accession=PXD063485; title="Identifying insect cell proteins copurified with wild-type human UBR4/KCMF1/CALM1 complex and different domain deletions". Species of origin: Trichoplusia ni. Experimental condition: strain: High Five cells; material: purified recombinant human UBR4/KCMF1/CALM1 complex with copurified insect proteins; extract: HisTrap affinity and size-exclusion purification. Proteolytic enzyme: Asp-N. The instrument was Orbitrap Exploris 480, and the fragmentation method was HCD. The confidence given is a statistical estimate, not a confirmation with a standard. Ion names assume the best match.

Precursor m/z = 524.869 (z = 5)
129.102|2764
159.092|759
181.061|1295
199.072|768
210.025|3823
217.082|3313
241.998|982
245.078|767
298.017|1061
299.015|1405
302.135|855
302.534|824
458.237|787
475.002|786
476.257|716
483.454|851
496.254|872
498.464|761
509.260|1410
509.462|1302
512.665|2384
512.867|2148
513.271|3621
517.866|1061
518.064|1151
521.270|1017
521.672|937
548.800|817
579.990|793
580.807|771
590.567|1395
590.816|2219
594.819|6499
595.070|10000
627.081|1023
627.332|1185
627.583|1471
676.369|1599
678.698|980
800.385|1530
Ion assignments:
W immonium	159.092
a2	217.082
b2	245.078
y3	302.135
y4	458.237
y9(2+)	513.271
prec-H2O(5+)	521.270
y12(2+)	676.369
y18(3+)	678.698
y7	800.385
Ranked matches:
1. DEWRPAERQTPTKPKDNLRPEG (90%)
Modified residues: none; Explained intensity: 22%; Protein match: Titin isoform X1 (LOC113495447, A0A7E5VNR1); Protein's organism: Trichoplusia ni; Neutral mass: 2619.309 Da; Residues the ladder does not order: D1-E2, W3-R4, P5-T10, P11-K13, P14-K15, D16-L18, P20-G22